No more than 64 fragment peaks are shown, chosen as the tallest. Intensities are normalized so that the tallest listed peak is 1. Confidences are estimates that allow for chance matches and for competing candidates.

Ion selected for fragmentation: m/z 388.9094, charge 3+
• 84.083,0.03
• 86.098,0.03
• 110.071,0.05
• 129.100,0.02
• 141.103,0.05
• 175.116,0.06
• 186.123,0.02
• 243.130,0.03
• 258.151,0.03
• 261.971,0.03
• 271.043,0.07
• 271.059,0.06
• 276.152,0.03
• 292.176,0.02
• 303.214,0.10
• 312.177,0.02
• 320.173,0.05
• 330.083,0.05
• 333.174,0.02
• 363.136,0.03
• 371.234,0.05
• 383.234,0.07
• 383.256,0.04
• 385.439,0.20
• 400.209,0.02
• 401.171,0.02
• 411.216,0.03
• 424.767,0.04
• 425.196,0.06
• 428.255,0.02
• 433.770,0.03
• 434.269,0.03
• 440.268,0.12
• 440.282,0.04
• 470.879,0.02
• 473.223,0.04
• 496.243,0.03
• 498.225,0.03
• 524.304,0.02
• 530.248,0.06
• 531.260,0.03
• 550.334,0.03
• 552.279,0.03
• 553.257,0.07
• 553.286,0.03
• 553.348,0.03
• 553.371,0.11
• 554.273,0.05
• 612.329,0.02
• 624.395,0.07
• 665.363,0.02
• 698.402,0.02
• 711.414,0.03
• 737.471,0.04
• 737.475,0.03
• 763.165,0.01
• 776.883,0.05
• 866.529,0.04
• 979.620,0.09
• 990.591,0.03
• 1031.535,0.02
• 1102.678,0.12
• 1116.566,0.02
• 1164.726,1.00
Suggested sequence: (cam)-KLELALHKR (0.75); alternatively K(cam)LELALHKR (0.10)
The peaks do not settle the modification site.
Protein: Putative biopolymer transport protein ExbB-like 2 (HP_1445, O25986)
Location: 44-52
Measured neutral mass: 1163.706 Da
Annotated peaks under the best match:
  1164.726 p
  440.268 y3
  303.214 y2
  979.620 y8
  383.234 p-NH3^3+
  624.395 y5
  175.116 y1
  141.103 b2-H2O^2+
  110.071 Imm-H
  424.767 y7-H2O^2+
  866.529 y7
  86.098 Imm-L/I
  553.348 y4
  411.216 b3-NH3
  990.591 b8
  433.770 y7^2+
  737.475 y6
  186.123 b1
  428.255 b3
  524.304 b4-NH3

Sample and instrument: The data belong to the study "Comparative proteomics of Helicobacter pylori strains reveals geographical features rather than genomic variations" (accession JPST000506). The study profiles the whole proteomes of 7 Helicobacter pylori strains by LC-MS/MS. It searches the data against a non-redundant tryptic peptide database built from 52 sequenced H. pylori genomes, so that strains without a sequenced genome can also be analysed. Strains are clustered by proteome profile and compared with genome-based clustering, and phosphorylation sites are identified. Conditions of this sample: organism: Helicobacter pylori. The proteins had been digested by trypsin.